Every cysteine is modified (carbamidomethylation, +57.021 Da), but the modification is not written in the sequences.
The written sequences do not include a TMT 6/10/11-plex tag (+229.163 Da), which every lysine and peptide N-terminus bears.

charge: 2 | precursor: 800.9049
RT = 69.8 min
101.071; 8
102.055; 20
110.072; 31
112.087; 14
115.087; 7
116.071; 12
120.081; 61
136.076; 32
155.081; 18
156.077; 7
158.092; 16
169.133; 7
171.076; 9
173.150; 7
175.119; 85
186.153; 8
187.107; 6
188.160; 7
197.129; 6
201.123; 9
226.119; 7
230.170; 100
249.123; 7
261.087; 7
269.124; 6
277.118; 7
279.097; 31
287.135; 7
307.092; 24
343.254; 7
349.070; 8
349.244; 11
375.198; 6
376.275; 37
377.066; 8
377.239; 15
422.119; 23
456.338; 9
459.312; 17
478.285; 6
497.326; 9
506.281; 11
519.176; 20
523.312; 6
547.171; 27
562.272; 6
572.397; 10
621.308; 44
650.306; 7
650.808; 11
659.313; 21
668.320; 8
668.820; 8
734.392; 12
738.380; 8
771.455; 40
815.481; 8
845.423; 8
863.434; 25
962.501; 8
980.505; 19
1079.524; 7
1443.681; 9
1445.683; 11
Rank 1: FEDLEVSTFER
ID confidence: firm
Alternative assignments: -
Mods: only the fixed ones | Calculated mass: 1599.7983 Da | Mass error: -1.9 ppm | Explained intensity: 44% | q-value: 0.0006 | From protein: 3-ketodihydrosphingosine reductase (KDSR, Q06136) | Taxon: Homo sapiens | Order not fixed by the main ion series: S7-E10
Annotated peaks: tag ion at 230.170, y1 at 175.119, imm F at 120.081, b3 at 621.308, b5 at 863.434, imm E at 102.055, y8 at 980.505, y1-NH3 at 158.092, b1 at 377.239, imm R-NH3 at 112.087, b4 at 734.392, b2 at 506.281, a1 at 349.244, b5-H2O at 845.423, y6 at 738.380, b6 at 962.501, y2-NH3 at 287.135, a2 at 478.285

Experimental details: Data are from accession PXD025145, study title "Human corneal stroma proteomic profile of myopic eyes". This sample is of Homo sapiens origin. Recorded for this sample: run type: fraction series; material: corneal stroma tissue (surgical lenticule); clinical group: myopia; tmt channels: low myopia (3 pools) and high myopia (3 pools); fraction: fraction 2. The peptides come from proteins digested with trypsin. MS2 spectra: HCD, acquired on Q Exactive.